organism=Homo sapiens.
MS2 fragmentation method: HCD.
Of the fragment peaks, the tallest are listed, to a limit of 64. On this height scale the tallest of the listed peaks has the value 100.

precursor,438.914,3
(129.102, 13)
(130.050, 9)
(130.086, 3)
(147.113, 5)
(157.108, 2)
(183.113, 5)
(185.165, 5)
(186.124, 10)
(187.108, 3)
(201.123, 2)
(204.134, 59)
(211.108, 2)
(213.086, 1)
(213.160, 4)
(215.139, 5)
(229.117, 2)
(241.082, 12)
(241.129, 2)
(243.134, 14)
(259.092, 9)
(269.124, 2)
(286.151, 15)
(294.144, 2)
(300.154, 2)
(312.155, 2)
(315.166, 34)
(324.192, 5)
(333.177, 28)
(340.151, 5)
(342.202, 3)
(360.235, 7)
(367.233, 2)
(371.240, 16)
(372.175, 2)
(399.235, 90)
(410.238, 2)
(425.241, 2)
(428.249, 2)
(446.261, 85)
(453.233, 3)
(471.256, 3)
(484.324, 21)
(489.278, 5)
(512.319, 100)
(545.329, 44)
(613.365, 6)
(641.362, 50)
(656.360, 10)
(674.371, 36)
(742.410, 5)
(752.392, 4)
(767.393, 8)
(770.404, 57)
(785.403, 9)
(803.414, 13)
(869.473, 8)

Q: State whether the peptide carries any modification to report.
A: None.

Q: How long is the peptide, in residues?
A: Number of residues: 11.

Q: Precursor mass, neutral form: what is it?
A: The value is 1313.720 Da, the product of (m/z − 1.00728) and 3.

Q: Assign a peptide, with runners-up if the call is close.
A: {"RELLEEVLEGK": "99%"}

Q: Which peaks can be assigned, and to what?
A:
y1-H2O: 129.10
y1-NH3: 130.09
y1: 147.11
internal VL-CO: 185.17
y2-H2O: 186.12
y2-NH3: 187.11
internal EV-CO: 201.12
y2: 204.13
internal EV-H2O: 211.11
internal VL: 213.16
internal EL-CO: 215.14
internal EV: 229.12
internal EE-H2O: 241.08
internal EL: 243.13
internal EE: 259.09
b2-NH3: 269.12
b2: 286.15
internal LEG: 300.15
y3-H2O: 315.17
internal EVL-H2O: 324.19
y3: 333.18
internal EVL: 342.20
a3: 371.24
internal LEE: 372.18
b3: 399.24
y4-H2O: 428.25
y4: 446.26
a4: 484.32
b4: 512.32
y5: 545.33
a5: 613.37
b5: 641.36
y6-H2O: 656.36
y6: 674.37
a6: 742.41
b6-H2O: 752.39
b6: 770.40
y7-H2O: 785.40
y7: 803.41
b7: 869.47

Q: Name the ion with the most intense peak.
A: The identity of the m/z 512.319 peak is b4: the first 4 residues (RELL), charge 1+.

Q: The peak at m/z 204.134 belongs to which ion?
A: The peak at m/z 204.134 is assigned to y2, which represents the last 2 residues (GK), charge 1+.

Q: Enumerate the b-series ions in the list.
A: b2, b3, b4, b5, b6 and b7.

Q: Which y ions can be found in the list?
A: y1, y2, y3, y4, y5, y6 and y7.